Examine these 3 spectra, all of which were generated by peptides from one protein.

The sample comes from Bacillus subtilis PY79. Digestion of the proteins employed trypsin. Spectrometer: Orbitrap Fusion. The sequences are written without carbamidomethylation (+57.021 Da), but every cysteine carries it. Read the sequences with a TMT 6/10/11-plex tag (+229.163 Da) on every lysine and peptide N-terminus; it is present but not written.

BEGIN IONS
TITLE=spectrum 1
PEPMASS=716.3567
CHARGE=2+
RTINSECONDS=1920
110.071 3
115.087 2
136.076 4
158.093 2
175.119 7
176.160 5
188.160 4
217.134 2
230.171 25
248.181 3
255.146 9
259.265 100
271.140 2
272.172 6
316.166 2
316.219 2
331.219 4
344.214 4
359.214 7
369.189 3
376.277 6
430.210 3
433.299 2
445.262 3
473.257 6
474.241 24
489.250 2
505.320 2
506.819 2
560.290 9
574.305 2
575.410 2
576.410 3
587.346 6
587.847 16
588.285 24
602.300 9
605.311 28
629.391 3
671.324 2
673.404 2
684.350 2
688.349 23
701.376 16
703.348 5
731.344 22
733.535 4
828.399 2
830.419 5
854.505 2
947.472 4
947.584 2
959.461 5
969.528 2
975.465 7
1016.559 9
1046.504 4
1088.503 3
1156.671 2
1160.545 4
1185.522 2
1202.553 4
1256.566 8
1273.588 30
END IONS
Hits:
  NEEEPFANPR [near certain]
Assignments: [(158.093, "y1-NH3"), (175.119, "y1"), (230.171, "tag ion"), (255.146, "y2-NH3"), (272.172, "y2"), (316.166, "PFA internal"), (316.219, "a1"), (344.214, "b1"), (369.189, "y3-NH3"), (430.210, "PFAN internal"), (445.262, "a2"), (473.257, "b2"), (574.305, "a3"), (602.300, "b3"), (684.350, "y6-NH3"), (701.376, "y6"), (703.348, "a4"), (731.344, "b4"), (828.399, "b5"), (830.419, "y7"), (947.472, "a6"), (959.461, "y8"), (975.465, "b6"), (1046.504, "b7"), (1088.503, "y9"), (1160.545, "b8")]

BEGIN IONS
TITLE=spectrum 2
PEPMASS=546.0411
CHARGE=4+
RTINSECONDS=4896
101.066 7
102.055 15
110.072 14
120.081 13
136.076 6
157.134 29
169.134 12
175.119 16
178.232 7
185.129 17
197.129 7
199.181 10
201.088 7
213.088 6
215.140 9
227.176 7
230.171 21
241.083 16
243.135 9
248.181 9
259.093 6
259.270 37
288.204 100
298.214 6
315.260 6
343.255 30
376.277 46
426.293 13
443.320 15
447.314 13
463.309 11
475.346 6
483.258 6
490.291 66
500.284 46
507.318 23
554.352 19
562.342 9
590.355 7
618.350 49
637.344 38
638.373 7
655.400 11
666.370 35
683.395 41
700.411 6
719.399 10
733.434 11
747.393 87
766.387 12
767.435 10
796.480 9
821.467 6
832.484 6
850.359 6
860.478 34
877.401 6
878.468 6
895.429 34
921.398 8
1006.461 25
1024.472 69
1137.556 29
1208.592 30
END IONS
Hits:
  LM(ox)QELIAIEEEHPDLR [near certain]
Assignments: [(102.055, "Imm-E"), (110.072, "Imm-H"), (157.134, "IA-CO internal"), (175.119, "y1"), (185.129, "IA internal"), (199.181, "LI-CO internal"), (213.088, "PD internal"), (215.140, "EL-CO internal"), (227.176, "LI internal"), (230.171, "tag ion"), (241.083, "EE-H2O internal"), (243.135, "EL internal"), (259.093, "EE internal"), (288.204, "y2"), (298.214, "LIA internal"), (315.260, "a1"), (343.255, "b1"), (426.293, "b2-CH4SO"), (483.258, "y4-NH3"), (490.291, "b2"), (500.284, "y4"), (554.352, "b3-CH4SO"), (590.355, "a3"), (618.350, "b3"), (637.344, "y5"), (683.395, "b4-CH4SO"), (719.399, "a4"), (747.393, "b4"), (766.387, "y6"), (796.480, "b5-CH4SO"), (832.484, "a5"), (860.478, "b5"), (895.429, "y7"), (1006.461, "y8-H2O"), (1024.472, "y8"), (1137.556, "y9"), (1208.592, "y10")]

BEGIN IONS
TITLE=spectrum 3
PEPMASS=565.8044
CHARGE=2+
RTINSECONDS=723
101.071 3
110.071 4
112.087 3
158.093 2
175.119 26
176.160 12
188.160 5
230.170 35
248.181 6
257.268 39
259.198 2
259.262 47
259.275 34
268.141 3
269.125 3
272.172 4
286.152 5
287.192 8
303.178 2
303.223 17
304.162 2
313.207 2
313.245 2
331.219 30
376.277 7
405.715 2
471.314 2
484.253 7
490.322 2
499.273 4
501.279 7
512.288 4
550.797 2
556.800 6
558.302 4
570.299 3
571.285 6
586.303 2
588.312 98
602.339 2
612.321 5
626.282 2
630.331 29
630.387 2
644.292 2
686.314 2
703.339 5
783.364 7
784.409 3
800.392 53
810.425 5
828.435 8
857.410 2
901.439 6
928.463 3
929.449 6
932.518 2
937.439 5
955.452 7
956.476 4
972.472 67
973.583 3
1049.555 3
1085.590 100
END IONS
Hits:
  TPDSPTQR [near certain]
Assignments: [(101.071, "Imm-Q"), (112.087, "Imm-R-NH3"), (158.093, "y1-NH3"), (175.119, "y1"), (230.170, "tag ion"), (286.152, "y2-NH3"), (303.178, "y2"), (303.223, "a1"), (331.219, "b1"), (484.253, "y4-NH3"), (501.279, "y4"), (556.800, "prec-H2O++"), (570.299, "y5-H2O"), (571.285, "y5-NH3"), (588.312, "y5"), (602.339, "a4"), (612.321, "b4-H2O"), (626.282, "PDSPTQ internal"), (630.331, "b4"), (686.314, "y6-NH3"), (703.339, "y6"), (783.364, "y7-NH3"), (800.392, "y7"), (810.425, "b6-H2O"), (828.435, "b6")]

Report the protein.
DNA ligase (ligA, O31498).

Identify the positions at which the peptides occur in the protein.
LMQELIAIEEEHPDLR (40-55), TPDSPTQR (56-63), NEEEPFANPR (188-197).

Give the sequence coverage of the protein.
34 out of 668 residues (5%).